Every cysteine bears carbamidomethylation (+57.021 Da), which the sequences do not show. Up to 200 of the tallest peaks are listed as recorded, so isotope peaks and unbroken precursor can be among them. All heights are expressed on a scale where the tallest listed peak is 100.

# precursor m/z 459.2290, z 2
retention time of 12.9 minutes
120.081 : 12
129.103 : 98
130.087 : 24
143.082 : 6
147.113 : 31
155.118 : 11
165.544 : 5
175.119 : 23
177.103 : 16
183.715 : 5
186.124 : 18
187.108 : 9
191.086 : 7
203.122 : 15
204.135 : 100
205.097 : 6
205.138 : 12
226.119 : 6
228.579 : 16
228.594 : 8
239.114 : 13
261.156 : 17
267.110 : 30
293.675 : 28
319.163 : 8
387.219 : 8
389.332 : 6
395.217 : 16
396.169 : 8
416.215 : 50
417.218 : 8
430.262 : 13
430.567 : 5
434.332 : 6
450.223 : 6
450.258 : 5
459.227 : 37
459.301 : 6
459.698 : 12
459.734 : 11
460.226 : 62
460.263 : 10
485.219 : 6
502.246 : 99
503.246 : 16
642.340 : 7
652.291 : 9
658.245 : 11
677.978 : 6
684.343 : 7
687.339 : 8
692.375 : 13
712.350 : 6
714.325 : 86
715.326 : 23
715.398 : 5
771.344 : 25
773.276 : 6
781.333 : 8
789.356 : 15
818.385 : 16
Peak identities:
ion	m/z
y1	147.11
y2	204.14
y3	319.16
y4	416.22
y6	687.34
y7	818.39
b3	387.22
b4	502.25
b6	714.33
b7	771.34
y1-H2O	129.10
y1-NH3	130.09
y2-H2O	186.12
y2-NH3	187.11
b4-NH3	485.22
a2	203.12
precursor-H2O++	450.22
precursor++	459.23
y2 iso1	205.14
y4 iso1	417.22
b4 iso1	503.25
b6 iso1	715.33
Sequence: VMRDPN(+0.98)GK
Match confidence: confident, 99%
Calculated monoisotopic mass: 916.4437 Da
Error: -0.2 ppm
Explained intensity: 60%
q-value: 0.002
Residues the ladder does not order: none

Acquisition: The sample material stems from Homo sapiens. Sample details: material: stress granule immunoprecipitate; genotype: FUS wild type; treatment: anti-GFP pull-down (GFP-G3BP1); stress: sodium arsenite 0.5 mM. enzyme=trypsin. MS instrument: Orbitrap Exploris 480 | fragmentation: HCD.